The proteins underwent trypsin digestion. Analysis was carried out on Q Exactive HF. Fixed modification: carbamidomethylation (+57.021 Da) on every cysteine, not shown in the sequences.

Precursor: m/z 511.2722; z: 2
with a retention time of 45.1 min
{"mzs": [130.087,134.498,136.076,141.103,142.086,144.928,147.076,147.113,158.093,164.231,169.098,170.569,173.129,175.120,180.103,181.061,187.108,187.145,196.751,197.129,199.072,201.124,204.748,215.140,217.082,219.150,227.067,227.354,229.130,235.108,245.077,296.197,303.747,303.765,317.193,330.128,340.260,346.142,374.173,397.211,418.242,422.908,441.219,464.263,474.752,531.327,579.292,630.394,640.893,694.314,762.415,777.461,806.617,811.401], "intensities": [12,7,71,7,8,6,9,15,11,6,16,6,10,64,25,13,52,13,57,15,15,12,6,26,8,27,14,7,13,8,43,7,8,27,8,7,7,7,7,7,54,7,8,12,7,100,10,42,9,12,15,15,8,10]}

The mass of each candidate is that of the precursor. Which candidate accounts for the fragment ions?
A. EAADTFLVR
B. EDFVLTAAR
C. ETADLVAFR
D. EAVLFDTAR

Select B (EDFVLTAAR). Matched b and y ions per candidate: 1 for A, 7 for B, 1 for C and 1 for D.

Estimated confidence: 0.99
Annotation:
y1-NH3: 158.09
y1: 175.12
a2: 217.08
b2-H2O: 227.07
y2-NH3: 229.13
b2: 245.08
y3: 317.19
y4: 418.24
y5: 531.33
y6: 630.39
y7: 777.46